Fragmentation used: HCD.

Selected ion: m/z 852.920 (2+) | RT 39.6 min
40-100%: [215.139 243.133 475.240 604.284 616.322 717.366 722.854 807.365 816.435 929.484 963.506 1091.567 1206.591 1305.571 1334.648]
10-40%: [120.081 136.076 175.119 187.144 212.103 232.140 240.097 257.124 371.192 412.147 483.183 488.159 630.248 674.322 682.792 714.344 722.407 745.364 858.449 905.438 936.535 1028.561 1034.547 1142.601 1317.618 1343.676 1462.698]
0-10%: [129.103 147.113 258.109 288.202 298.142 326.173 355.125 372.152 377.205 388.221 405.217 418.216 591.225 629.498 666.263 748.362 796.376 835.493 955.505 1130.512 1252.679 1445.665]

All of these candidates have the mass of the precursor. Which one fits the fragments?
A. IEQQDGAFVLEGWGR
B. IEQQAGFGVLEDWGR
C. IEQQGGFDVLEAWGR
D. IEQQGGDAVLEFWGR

A, that is, IEQQDGAFVLEGWGR. Totals of matched b and y ions: 16 for A, 9 for B, 9 for C and 9 for D.

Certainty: confident
Peak labels: 1091.57: y10; 717.37: y6; 1206.59: y11; 963.51: y8; 475.24: y4; 1334.65: y12; 816.44: y7; 722.85: y13-H2O 2+; 604.28: y5; 215.14: a2; 243.13: b2; 240.10: internal EQ-H2O; 120.08: imm. F; 1462.70: y13; 175.12: y1; 371.19: b3; 232.14: y2; 257.12: internal QQ; 1034.55: y9; 1317.62: y12-NH3; 372.15: internal QQD; 1445.67: y13-NH3; 418.22: y3; 258.11: internal EQ; 796.38: y14 2+